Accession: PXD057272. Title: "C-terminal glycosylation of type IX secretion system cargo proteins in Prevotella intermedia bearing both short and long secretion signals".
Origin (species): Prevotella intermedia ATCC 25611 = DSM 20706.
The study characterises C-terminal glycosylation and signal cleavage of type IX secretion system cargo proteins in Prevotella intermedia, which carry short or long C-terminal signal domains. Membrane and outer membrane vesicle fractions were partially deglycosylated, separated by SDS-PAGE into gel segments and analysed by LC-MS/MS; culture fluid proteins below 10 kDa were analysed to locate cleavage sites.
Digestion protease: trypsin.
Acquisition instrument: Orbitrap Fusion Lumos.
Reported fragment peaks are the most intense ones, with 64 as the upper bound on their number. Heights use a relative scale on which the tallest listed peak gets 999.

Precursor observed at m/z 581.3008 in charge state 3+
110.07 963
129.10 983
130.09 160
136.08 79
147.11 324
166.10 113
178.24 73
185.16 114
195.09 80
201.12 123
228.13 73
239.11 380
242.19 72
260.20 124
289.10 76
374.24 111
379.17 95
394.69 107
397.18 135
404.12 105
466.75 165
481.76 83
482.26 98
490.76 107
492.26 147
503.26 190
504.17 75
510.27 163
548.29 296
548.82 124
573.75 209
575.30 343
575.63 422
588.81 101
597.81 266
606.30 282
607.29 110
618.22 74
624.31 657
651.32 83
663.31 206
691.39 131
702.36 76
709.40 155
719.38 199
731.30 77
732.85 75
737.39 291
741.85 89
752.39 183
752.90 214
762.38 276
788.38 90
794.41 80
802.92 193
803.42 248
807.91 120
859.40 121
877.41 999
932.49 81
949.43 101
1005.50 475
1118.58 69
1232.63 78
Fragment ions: nothing assigned
Putative peptide: no confident match
Neutral mass: 1740.881 Da